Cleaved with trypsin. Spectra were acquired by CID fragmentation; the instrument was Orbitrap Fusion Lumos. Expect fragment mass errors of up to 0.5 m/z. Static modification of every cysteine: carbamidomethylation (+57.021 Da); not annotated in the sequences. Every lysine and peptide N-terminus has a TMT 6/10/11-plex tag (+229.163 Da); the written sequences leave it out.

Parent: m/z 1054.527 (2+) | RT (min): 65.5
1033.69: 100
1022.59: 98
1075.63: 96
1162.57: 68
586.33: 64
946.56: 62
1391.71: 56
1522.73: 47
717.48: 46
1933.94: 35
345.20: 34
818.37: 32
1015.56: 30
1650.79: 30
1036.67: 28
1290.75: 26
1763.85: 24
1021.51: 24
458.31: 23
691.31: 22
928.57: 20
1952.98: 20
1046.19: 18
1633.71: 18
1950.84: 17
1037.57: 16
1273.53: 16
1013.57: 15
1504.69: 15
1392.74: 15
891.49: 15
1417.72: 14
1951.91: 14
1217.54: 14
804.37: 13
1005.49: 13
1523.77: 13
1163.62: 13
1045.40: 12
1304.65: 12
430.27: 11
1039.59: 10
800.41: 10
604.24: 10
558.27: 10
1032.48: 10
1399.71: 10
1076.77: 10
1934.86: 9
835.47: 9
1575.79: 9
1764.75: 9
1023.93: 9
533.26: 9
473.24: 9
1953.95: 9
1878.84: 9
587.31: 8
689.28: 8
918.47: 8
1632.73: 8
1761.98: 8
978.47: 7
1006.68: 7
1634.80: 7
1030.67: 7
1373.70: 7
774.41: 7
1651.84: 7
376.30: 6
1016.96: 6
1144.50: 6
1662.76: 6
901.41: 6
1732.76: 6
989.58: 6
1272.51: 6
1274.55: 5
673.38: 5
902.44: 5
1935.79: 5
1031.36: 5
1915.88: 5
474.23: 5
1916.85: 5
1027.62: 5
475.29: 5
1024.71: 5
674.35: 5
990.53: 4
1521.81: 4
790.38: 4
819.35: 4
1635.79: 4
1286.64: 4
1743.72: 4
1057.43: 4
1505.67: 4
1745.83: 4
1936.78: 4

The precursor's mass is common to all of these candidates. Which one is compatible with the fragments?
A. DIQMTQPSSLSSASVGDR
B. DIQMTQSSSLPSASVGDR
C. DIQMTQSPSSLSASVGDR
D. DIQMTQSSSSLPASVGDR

DIQMTQSPSSLSASVGDR, labeled C.

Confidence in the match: 99%
Ion assignments: 345.20 (b1), 430.27 (a2), 458.31 (b2), 533.26 (y5), 558.27 (a3), 586.33 (b3), 604.24 (y6), 673.38 (y7-H2O), 691.31 (y7), 717.48 (b4), 790.38 (a5), 800.41 (b5-H2O), 804.37 (y8), 818.37 (b5), 819.35 (b5 isotope), 891.49 (y9), 918.47 (a6), 928.57 (b6-H2O), 946.56 (b6), 978.47 (y10), 1005.49 (a7), 1015.56 (b7-H2O), 1033.69 (b7), 1045.40 (p-H2O++), 1075.63 (y11), 1076.77 (y11 isotope), 1144.50 (y12-H2O), 1162.57 (y12), 1163.62 (y12 isotope), 1217.54 (b9), 1273.53 (y13-NH3), 1274.55 (y13-NH3 isotope), 1286.64 (b10-H2O), 1290.75 (y13), 1304.65 (b10), 1373.70 (y14-H2O), 1391.71 (y14), 1392.74 (y14 isotope), 1399.71 (b11-H2O), 1417.72 (b11), 1504.69 (b12 or y15-H2O), 1522.73 (y15), 1523.77 (y15 isotope), 1575.79 (b13), 1632.73 (y16-H2O), 1633.71 (y16-NH3), 1650.79 (y16), 1651.84 (y16 isotope), 1662.76 (b14), 1745.83 (y17-H2O), 1761.98 (b15), 1763.85 (y17), 1764.75 (y17 isotope), 1915.88 (b17-H2O), 1933.94 (b17), 1934.86 (b17 isotope)